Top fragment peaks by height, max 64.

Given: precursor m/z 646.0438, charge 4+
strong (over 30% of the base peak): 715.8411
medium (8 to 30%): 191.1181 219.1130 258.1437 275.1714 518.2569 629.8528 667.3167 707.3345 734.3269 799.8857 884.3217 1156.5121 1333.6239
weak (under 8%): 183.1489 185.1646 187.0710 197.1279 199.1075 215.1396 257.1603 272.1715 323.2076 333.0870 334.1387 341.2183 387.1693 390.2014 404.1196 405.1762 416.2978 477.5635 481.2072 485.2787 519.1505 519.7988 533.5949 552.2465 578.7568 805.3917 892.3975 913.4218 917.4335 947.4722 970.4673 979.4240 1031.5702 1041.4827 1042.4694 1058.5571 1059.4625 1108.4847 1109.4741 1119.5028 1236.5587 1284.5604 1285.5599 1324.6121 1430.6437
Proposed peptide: FAFDACNDVPAPPKESSASEGADQK
Probability: 0.99
Modifications: none | Formula: C110H165N29O41S | Precursor mass error: +0.9 ppm | Explained intensity: 73% | Bond coverage: 15 of 24 | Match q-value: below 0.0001 | Measured neutral mass: 2580.146 Da
Explained peaks: 275.1714 -> y2; 390.2014 -> y3; 518.2569 -> y5; 734.3269 -> y7; 892.3975 -> y9; 979.4240 -> y10; 1108.4847 -> y11; 1236.5587 -> y12; 1333.6239 -> y13; 667.3167 -> y13^2; 715.8411 -> y14^2; 477.5635 -> y14^3; 799.8857 -> y16^2; 533.5949 -> y16^3; 219.1130 -> b2; 481.2072 -> b4; 552.2465 -> b5; 884.3217 -> b8; 257.1603 -> y2-H2O; 258.1437 -> y2-NH3; 707.3345 -> y14-NH3^2; 1042.4694 -> y21-NH3^2; 191.1181 -> a2; 187.0710 -> internal DA; 197.1279 -> internal VP; 323.2076 -> internal PPK; 333.0870 -> internal CND; 334.1387 -> internal AFD; 405.1762 -> internal AFDA

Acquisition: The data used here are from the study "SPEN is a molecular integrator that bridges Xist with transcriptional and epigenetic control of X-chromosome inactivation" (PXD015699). The sample was obtained from Mus musculus. Recorded for this sample: material: nuclear extract; extract: GFP-trap immunoprecipitate. enzyme=trypsin. Instrument: Q Exactive HF-X, HCD.